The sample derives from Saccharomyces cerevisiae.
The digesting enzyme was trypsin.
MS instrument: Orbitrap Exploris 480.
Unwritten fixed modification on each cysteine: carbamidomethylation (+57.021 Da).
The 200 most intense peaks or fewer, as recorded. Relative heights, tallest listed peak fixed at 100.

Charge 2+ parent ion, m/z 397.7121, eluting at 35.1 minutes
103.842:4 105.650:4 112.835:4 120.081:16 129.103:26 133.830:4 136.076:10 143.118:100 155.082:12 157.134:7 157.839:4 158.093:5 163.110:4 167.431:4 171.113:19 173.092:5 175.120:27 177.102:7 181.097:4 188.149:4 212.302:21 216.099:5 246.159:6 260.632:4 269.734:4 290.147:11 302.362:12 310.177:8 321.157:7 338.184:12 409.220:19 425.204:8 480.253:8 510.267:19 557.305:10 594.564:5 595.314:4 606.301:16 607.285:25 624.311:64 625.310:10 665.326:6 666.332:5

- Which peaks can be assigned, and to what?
  a_2 at 143.118, y_5 at 624.311, y_1 at 175.120, y_5-NH3 at 607.285, y_3 at 409.220, y_4 at 510.267, b_2 at 171.113, y_5-H2O at 606.301, int TA-H2O at 155.082, y_2 at 338.184, immonium Y at 136.076, y_5 isotope at 625.310, y_2-NH3 at 321.157, int NT at 216.099, int TA at 173.092, y_1-NH3 at 158.093

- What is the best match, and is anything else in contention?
  1) GLNTAYR (0.99)

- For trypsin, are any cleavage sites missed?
  No missed cleavages.

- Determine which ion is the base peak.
  The peak at m/z 143.118 comes from a_2, that is, the first 2 residues (GL), charge 1+, minus CO.

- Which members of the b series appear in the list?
  b2.

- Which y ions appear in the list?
  y1, y2, y3, y4 and y5.